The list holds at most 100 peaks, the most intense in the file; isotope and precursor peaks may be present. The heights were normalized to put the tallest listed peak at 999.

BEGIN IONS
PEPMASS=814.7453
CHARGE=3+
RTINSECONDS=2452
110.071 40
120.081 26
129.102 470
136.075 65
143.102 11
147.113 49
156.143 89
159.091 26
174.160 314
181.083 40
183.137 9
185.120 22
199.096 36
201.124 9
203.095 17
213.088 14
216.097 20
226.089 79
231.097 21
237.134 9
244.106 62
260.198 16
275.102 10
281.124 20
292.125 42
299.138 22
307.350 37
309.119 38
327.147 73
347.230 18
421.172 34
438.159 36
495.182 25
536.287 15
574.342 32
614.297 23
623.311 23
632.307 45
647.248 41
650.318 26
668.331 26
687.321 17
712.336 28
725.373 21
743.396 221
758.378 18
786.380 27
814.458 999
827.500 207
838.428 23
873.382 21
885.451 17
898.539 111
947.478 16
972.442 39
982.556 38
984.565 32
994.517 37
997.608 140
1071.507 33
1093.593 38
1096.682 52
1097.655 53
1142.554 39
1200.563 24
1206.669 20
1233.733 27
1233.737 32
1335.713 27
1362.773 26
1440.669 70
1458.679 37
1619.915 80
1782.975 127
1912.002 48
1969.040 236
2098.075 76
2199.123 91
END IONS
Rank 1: ENTEGEYSGIEHVVAPGVVQSIK 0.99
Modifications: none; Share of listed intensity explained: 37%; Bonds covered: 15 of 22; Precursor neutral mass: 2441.214 Da; Order taken from the database: E1-N2, S8-I10, P16-Q20
Identified fragments:
  147.113 y1
  260.198 y2
  347.230 y3
  827.500 y8
  898.539 y9
  997.608 y10
  1096.682 y11
  1233.733 y12
  1362.773 y13
  1619.915 y16
  1782.975 y17
  1912.002 y18
  1969.040 y19
  2098.075 y20
  2199.123 y21
  129.102 y1-H2O
  216.097 a2
  110.071 imm(H)
  136.075 imm(Y)

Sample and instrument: Protease used: trypsin.